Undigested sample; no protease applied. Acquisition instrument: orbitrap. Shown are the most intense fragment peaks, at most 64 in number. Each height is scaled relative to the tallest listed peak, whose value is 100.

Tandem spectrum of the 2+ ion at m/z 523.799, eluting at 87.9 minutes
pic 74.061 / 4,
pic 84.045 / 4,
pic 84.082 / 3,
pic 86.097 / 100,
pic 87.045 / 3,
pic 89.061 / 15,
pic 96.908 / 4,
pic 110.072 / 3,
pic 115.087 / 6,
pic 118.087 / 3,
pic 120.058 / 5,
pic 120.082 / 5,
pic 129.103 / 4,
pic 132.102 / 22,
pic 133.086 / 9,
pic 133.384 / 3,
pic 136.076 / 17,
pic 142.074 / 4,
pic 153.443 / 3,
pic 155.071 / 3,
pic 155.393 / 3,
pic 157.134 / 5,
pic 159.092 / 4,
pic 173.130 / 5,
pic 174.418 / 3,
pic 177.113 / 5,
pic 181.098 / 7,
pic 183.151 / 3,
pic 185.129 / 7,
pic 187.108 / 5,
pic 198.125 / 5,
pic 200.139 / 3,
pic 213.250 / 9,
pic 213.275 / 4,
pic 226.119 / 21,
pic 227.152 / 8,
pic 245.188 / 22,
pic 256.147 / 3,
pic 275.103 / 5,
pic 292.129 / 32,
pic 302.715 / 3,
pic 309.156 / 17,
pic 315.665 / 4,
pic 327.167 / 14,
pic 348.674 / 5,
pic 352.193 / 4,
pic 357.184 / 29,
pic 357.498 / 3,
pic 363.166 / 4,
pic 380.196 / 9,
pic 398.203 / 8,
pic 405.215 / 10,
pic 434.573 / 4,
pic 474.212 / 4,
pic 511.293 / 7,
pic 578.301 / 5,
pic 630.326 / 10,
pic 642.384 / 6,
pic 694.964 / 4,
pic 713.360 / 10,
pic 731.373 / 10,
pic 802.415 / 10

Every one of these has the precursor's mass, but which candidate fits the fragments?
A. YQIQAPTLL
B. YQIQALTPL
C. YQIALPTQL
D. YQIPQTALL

D (YQIPQTALL). Looking at matched b and y ions, we get 6 for A, 4 for B, 4 for C and 8 for D.

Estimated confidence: firm, 99%
Interpreted peaks:
| m/z | ion |
|---|---|
| 86.097 | immonium L/I |
| 292.129 | b2 |
| 245.188 | y2 |
| 132.102 | y1 |
| 226.119 | internal PQ |
| 136.076 | immonium Y |
| 309.156 | internal PQT-H2O |
| 327.167 | internal PQT |
| 405.215 | b3 |
| 802.415 | b7 |
| 630.326 | b5 |
| 713.360 | b6-H2O |
| 731.373 | b6 |
| 398.203 | internal PQTA |
| 511.293 | internal PQTAL |
| 185.129 | internal AL |
| 642.384 | y6 |
| 157.134 | internal AL-CO |
| 275.103 | b2-NH3 |
| 198.125 | internal PQ-CO |
| 74.061 | immonium T |
| 84.045 | immonium Q-NH3 |